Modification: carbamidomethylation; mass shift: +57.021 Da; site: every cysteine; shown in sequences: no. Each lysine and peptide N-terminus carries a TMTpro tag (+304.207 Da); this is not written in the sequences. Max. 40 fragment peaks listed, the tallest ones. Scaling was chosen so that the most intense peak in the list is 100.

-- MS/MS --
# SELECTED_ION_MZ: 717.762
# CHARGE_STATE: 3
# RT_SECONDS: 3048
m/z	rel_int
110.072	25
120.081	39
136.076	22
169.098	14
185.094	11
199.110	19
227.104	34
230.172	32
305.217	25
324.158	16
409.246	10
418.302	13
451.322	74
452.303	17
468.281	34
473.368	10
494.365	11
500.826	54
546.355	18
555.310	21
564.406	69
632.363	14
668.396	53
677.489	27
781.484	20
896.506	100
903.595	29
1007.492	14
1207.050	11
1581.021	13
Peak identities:
451.322  y1+
564.406  y2+
677.489  y3+
903.595  y5+
452.303  y5++
500.826  y6++
468.281  b1+
555.310  b2+
668.396  b3+
781.484  b4+
896.506  b5+
169.098  int. PA
185.094  int. SP
199.110  int. PE-CO
227.104  int. PE
324.158  int. PPE
136.076  imm(Y)
305.217  tag ion
Best hit: YSLIDPASPPELLK
Estimated confidence: confident
Other candidates: -
Mods: only the fixed ones
Elemental formula: C88[13C]14H165N17[15N]4O28
Monoisotopic mass: 2150.2484 Da
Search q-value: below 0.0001
Precursor neutral mass: 2150.264 Da
Stretches of unproven order: P6-S8, P10-E11

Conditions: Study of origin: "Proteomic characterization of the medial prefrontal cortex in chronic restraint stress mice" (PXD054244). Sampled organism(s): Mus musculus. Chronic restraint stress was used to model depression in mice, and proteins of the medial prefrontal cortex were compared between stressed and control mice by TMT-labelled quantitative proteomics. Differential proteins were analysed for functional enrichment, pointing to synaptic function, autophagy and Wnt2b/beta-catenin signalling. Recorded for this sample: material: medial prefrontal cortex. Digestion protease: trypsin. Acquired on Orbitrap Fusion Lumos.